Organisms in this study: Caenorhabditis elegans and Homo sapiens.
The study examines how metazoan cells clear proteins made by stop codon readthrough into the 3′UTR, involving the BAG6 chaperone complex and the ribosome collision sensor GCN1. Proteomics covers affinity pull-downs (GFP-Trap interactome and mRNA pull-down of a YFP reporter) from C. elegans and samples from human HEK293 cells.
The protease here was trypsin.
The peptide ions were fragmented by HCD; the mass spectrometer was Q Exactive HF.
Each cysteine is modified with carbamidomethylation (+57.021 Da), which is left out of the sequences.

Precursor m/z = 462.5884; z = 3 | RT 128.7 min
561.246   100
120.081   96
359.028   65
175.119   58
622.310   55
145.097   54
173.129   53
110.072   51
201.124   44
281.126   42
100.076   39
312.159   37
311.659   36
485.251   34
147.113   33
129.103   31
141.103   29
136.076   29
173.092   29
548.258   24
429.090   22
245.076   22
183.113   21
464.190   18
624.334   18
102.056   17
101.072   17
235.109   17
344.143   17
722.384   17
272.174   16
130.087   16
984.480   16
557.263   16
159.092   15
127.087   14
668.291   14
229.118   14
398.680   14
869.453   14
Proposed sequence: ISEILGLVPCER
Match probability: 0.90
Also possible: none
Mass error: +3.6 ppm
Matched intensity: 31%
Cleavages seen: 4 of 11
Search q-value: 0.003
From protein: Probable coatomer subunit gamma (copg-1, Q22498)
Order taken from the database: I1-S2, E3-V8, C10-E11
Ions assigned: E immonium = 102.056, a2 = 173.129, y1 = 175.119, b2-H2O = 183.113, b2 = 201.124, y4^2 = 281.126, b3-H2O = 312.159, y3 = 464.190, y4 = 561.246